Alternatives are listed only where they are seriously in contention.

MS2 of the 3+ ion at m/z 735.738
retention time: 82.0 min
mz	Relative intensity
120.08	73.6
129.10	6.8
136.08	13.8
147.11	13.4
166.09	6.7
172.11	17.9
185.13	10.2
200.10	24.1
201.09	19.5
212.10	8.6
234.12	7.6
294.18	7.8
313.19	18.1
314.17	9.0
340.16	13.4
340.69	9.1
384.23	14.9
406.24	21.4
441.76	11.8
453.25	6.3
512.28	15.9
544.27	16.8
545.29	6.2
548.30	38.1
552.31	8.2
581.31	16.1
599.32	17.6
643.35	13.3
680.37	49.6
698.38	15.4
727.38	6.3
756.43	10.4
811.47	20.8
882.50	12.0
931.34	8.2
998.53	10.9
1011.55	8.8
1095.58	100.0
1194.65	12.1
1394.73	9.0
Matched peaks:
* 1095.58 = y9
* 120.08 = imm F
* 680.37 = b7-H2O
* 548.30 = y9^2
* 200.10 = b2
* 811.47 = b8
* 201.09 = int AE
* 313.19 = b3
* 172.11 = a2
* 599.32 = b6
* 544.27 = y4
* 581.31 = b6-H2O
* 512.28 = b5
* 698.38 = b7
* 384.23 = b4
* 136.08 = imm Y
* 340.16 = int PNQ
* 147.11 = y1
* 643.35 = y5
* 1194.65 = y10
* 882.50 = b9
* 998.53 = y8
* 756.43 = y6
* 185.13 = int AL
* 1394.73 = y12
* 314.17 = int LAE
* 1011.55 = b10
* 212.10 = int PN
* 294.18 = y2
* 129.10 = y1-H2O
* 453.25 = int PNQL
Interpretation: [+57.0215]-AALAQSVLAEVPNQLVSYFK
How sure: leaning
Neutral mass: 2204.192 Da

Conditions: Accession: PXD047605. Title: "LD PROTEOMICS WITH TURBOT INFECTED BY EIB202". organism=Scophthalmus maximus. Sample details: material: liver lipid droplets; time: 48 hours post-injection; treatment: PBS injection (control). Cleaved with trypsin. Instrument: Q Exactive HF (fragmentation by HCD).